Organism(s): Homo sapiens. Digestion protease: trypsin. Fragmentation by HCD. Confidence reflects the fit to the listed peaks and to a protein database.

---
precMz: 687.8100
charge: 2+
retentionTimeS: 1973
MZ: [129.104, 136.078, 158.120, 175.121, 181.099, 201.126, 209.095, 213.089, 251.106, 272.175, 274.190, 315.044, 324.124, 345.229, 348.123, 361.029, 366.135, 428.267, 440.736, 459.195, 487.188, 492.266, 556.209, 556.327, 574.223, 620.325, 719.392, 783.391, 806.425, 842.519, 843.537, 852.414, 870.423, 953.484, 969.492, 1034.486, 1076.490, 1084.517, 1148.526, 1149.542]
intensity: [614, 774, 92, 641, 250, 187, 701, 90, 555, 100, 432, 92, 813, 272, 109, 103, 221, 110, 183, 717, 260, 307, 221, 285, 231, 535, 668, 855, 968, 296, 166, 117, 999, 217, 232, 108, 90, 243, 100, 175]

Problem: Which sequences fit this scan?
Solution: EPDYSYQM[Oxidation]AVR
Est. probability: 99%

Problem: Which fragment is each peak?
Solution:
136.078 → Y immonium
175.121 → y1
209.095 → b2-18
213.089 → internal PD
251.106 → internal YS
274.190 → y2
324.124 → b3-18
345.229 → y3
348.123 → internal DYS-18
366.135 → internal DYS
428.267 → y4-64
487.188 → b4-18
492.266 → y4
556.327 → y5-64
574.223 → b5-18
620.325 → y5
719.392 → y6-64
783.391 → y6
806.425 → y7-64
852.414 → y7-18
870.423 → y7
969.492 → y8-64
1084.517 → y9-64
1148.526 → y9

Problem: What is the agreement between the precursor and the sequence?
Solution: With a calculated m/z of 687.8034, the error comes to +9.7 ppm.

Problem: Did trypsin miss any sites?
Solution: None.

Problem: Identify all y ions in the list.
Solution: y1, y2, y3, y4, y5, y6, y7 and y9.

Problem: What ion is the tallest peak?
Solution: m/z 870.423, ion y7, the last 7 residues (SYQMAVR), charge 1+.